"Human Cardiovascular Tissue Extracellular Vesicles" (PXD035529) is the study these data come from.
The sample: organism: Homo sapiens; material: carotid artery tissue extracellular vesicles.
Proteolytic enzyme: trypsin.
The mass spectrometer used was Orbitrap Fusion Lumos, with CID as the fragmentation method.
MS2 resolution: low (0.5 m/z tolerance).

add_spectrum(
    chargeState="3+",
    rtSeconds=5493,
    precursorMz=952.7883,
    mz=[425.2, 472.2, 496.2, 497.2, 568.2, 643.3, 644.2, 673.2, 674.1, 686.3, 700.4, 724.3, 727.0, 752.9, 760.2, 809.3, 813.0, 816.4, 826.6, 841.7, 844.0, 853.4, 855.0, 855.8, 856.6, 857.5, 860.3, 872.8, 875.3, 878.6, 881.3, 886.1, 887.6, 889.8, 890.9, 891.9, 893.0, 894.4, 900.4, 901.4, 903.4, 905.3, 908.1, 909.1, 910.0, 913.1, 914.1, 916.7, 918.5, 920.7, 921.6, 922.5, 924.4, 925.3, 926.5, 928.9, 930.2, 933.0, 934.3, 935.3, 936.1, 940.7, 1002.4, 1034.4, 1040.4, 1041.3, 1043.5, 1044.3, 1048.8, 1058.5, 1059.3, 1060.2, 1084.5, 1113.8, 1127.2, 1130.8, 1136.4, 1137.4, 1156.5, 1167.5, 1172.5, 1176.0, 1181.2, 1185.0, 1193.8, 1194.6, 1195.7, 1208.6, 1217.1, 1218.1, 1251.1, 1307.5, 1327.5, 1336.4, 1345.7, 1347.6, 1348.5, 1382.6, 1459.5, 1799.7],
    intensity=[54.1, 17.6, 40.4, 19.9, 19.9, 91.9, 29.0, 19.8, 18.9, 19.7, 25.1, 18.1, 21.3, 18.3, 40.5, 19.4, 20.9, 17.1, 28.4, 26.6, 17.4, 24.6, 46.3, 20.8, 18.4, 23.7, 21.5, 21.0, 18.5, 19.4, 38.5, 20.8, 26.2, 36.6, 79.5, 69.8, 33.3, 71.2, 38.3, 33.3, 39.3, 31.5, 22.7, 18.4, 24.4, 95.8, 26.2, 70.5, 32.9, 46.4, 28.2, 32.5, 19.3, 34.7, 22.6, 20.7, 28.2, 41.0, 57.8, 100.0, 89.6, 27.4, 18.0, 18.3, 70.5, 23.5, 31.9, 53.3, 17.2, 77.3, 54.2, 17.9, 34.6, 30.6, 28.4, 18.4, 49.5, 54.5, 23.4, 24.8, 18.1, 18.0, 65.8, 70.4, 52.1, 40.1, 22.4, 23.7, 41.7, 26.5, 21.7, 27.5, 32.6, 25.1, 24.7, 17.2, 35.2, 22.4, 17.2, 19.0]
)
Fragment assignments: 425.2 = y_3, 496.2 = y_4, 643.3 = y_5, 900.4 = y_7, 1058.5 = y_9, 1345.7 = y_12, 1136.4 = y_21^2, 1193.8 = y_22^2, 1307.5 = y_24^2, 760.2 = b_7, 857.5 = b_8, 1156.5 = b_11, 928.9 = b_18^2, 1181.2 = b_22^2, 1127.2 = y_21-H2O^2, 568.2 = b_5-H2O, 673.2 = b_6 or y_12^2, 1043.5 = b_10 or b_20^2, 644.2 = y_5 isotope, 1059.3 = y_9 isotope
Call: EIEVDSSPSVLEILDTAGTEQFASM[+31.9898]R
Confidence in the match: 85%
Next best: none found
Precursor mass error: +1.7 ppm
Bond coverage: 13 of 25